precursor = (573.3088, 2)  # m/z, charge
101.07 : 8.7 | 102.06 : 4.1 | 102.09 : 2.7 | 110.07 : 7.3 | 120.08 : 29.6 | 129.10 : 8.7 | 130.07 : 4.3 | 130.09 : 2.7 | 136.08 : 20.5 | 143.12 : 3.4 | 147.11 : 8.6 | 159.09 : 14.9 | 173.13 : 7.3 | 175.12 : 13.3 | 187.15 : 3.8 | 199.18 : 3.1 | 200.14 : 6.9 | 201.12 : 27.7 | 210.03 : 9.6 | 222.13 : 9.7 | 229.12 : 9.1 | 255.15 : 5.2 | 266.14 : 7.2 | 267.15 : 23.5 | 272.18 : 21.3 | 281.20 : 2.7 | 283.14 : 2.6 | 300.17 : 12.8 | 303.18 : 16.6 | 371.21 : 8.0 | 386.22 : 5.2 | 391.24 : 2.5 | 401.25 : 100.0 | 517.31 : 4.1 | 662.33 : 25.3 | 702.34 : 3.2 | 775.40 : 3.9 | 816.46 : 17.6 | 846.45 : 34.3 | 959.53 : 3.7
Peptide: WLALPFDQR, confident, 99%
Mods: none; Molecular formula: C55H80N14O13; Calculated monoisotopic mass: 1144.6029 Da; Error: +0.1 ppm; Explained intensity: 39%; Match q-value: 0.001; Source protein: Tryparedoxin (O77404); Neutral mass: 1144.603 Da; Peptide ends: one end was not made by the enzyme; Stretches of unproven order: F6-D7
Fragment ions: Q immonium (101.07); F immonium (120.08); W immonium (159.09); y1 (175.12); a2 (272.18); y4^2 (283.14); b2 (300.17); y2 (303.18); b3 (371.21); y5 (662.33); y6 (775.40); y7 (846.45); y8 (959.53)

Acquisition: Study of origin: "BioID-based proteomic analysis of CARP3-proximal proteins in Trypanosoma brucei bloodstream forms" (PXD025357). The analysed material came from Trypanosoma brucei. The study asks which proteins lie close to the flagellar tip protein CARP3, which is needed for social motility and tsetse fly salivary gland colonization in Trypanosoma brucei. Conditions of this sample: material: cells; time: bloodstream form. Enzymatic digestion was performed using trypsin. The data come from Q Exactive. Note that fragments of known charge are reported as if singly charged.